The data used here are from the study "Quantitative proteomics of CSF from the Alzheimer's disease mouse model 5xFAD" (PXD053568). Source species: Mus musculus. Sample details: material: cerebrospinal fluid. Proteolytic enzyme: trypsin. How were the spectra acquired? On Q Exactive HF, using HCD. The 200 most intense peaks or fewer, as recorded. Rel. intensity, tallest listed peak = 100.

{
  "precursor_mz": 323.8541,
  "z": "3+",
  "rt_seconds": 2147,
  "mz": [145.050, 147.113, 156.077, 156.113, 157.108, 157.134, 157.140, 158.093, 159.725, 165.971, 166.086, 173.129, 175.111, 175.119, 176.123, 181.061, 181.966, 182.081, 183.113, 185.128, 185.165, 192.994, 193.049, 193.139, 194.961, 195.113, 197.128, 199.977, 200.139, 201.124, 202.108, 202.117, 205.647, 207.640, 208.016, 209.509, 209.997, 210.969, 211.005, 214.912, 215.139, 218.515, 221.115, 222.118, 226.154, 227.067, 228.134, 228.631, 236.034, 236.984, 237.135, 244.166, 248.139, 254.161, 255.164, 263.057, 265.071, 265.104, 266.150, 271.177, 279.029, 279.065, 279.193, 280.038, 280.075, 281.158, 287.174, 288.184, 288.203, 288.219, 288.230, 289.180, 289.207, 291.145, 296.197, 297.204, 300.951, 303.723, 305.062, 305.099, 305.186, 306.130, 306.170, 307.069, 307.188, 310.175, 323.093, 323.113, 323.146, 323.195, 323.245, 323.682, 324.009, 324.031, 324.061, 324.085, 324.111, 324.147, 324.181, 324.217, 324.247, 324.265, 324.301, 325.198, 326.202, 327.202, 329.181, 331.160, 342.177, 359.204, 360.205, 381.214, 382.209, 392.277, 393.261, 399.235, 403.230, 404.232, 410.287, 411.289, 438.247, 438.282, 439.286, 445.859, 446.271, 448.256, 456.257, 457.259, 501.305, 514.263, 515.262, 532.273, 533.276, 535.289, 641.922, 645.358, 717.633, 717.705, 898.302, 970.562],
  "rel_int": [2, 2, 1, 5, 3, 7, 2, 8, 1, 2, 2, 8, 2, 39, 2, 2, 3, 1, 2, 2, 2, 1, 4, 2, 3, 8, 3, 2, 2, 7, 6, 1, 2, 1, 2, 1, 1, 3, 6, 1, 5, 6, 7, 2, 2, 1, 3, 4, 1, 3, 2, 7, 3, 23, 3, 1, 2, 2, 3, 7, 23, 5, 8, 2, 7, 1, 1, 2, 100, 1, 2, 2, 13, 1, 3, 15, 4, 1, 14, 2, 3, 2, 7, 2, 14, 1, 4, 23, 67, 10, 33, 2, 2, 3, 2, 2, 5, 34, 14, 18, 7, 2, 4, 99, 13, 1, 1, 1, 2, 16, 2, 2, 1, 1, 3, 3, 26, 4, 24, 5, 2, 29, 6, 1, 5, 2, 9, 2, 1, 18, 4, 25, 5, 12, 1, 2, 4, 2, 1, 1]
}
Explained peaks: 175.119: y1 +R, 288.203: y2 +L, 403.230: y3 +D, 202.117: y3++, 532.273: y4 +E, 645.358: y5 +L, 254.161: b2 +RP, 438.282: b4 +AL, 157.108: y1-H2O, 158.093: y1-NH3, 271.177: y2-NH3, 514.263: y4-H2O, 237.135: b2-NH3, 307.188: b3-H2O, 297.204: a3, 410.287: a4, 157.134: int(AL-CO), 185.128: int(AL), 176.123: y1 M+1, 255.164: b2 M+1, 404.232: y3 M+1, 411.289: a4 M+1, 439.286: b4 M+1, 515.262: y4-H2O M+1, 533.276: y4 M+1
First choice: RPALEDLR
Assignment confidence: 0.99
Runners-up: none found
PTMs: none | Monoisotopic mass: 968.5403 Da | Error: +0.1 ppm | Bonds covered: 6 of 7 | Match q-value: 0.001 | Protein's organism: Mus musculus | Neutral mass: 968.540 Da | Cleavage: one end was not made by the enzyme | Order not fixed by the main ion series: R1-P2